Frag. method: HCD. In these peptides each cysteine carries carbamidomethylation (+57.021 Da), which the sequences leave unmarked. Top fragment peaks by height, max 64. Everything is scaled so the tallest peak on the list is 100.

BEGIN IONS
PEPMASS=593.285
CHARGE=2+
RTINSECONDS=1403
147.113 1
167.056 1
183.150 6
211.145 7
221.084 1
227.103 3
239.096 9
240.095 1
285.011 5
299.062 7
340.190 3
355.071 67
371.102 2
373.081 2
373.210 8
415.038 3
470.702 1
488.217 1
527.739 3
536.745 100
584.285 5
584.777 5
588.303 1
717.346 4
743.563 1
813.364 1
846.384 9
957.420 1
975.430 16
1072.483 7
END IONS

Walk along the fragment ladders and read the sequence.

Precursor record: m/z 593.285 | charge 2+ | neutral mass 1184.555 Da.

y fragments, read from the C-terminus, starting with one water and one proton (19.018):
y1 147.113: +128.095 = K
y3 373.210: +226.097 = a mass that would fit E + P
y5 588.303: +215.093 = a mass that would fit N + T, or Q + S
y6 717.346: +129.043 = E
y7 846.384: +129.038 = E
y8 975.430: +129.046 = E
y9 1072.483: +97.053 = P
From the final y ion to the whole peptide (MH+): 113.08 = L/I

b ladder from the N-terminus, baseline proton = 1.007:
b2 211.145: +210.138 = a mass that would fit L/I + P
b3 340.190: +129.045 = E
b ion 813.364: +473.174 = a gap, left open
Step from the final b ion to the whole peptide (MH+ - H2O): 354.19 = a gap, left open

Putting the steps together: LPEEE{215.093}{226.097}K. This is not a full sequence. Read L as L or I.

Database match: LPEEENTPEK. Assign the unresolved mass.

215.093 = NT (calculated 215.091)
226.097 = PE (calculated 226.095)
The peptide's calculated mass is 1184.556 Da.

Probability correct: 0.99
Peak annotations: 147.113 [y1+], 373.210 [y3+], 588.303 [y5+], 717.346 [y6+], 846.384 [y7+], 975.430 [y8+], 488.217 [y8++], 1072.483 [y9+], 536.745 [y9++], 211.145 [b2+], 340.190 [b3+], 813.364 [b7+], 957.420 [y8-H2O+], 527.739 [y9-H2O++], 183.150 [a2+], 584.285 [p-H2O++], 584.777 [p-NH3++], 227.103 [int. PE]